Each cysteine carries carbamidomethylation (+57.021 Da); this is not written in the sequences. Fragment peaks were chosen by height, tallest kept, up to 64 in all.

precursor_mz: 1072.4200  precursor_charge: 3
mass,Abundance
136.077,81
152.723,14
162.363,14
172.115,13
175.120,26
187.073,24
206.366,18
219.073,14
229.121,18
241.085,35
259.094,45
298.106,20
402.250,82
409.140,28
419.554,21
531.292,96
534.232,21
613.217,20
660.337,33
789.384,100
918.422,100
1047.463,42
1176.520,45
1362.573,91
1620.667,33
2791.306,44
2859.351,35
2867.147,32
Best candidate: EIQDEEDDDDYVEEGEEEEEEEEGGLR
Assignment confidence: good, 90%
Close rivals: none
Chemical formula: C128H187N31O66
Explained intensity: 66%
Bonds covered: 9 of 26
Protein: Acidic leucine-rich nuclear phosphoprotein 32 family member E (ANP32E, Q9BTT0)
Species: Homo sapiens
Observed mass: 3214.238 Da
Residues the ladder does not order: E1-E13, E14-E17, G24-L26
Peak identities:
mz,ion
136.08,imm Y
175.12,y1+
187.07,internal-EG
229.12,internal-VE
241.09,internal-EE-H2O
259.09,internal-EE
402.25,y4+
531.29,y5+
660.34,y6+
789.38,y7+
918.42,y8+
1047.46,y9+
1176.52,y10+
1620.67,y14+

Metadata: Sampled organism(s): Homo sapiens. Fragmentation was carried out by HCD.